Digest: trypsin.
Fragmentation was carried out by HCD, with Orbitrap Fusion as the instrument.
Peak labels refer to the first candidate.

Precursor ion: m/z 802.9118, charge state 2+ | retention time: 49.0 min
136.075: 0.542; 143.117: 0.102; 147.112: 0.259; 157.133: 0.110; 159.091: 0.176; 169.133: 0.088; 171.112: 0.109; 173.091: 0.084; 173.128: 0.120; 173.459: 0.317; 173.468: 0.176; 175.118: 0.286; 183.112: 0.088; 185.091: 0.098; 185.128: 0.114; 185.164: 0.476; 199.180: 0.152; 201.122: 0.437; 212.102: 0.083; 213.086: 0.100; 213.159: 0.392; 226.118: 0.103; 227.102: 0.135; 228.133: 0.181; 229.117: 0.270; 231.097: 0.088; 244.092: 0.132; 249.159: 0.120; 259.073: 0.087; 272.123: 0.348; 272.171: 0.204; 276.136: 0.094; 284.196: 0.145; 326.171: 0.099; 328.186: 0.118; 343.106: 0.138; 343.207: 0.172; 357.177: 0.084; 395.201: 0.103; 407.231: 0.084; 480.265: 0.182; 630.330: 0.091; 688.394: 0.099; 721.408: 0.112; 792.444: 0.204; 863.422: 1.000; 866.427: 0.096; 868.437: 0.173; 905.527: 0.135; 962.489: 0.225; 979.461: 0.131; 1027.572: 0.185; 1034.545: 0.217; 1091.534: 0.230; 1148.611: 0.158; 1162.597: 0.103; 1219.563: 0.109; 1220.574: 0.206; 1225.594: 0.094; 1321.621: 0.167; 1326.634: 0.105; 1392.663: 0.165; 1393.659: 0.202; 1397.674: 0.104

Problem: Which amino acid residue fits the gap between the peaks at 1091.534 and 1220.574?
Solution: The match is glutamate (E): gap 129.040, residue mass 129.043.

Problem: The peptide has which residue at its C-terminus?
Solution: Arginine [R].

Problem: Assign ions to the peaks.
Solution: [(175.118, "y1"), (395.201, "y3"), (863.422, "y7"), (962.489, "y8"), (1091.534, "y9"), (1220.574, "y10"), (1321.621, "y11"), (1392.663, "y12"), (213.159, "b2"), (284.196, "b3"), (185.164, "a2"), (326.171, "EVP internal"), (136.075, "imm Y"), (1393.659, "y12 M+1")]

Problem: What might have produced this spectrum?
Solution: VLATEEVPEIEGYR
ID confidence: firm, 99%
Likely interfering peptide: DIVQNEIAQIHAPR (2+, m/z 802.43): b2 229.117, y2 272.171, b3 328.186, y3 343.207, y4 480.265, y6 721.408, y7 792.444, y8 905.527, y10 1148.611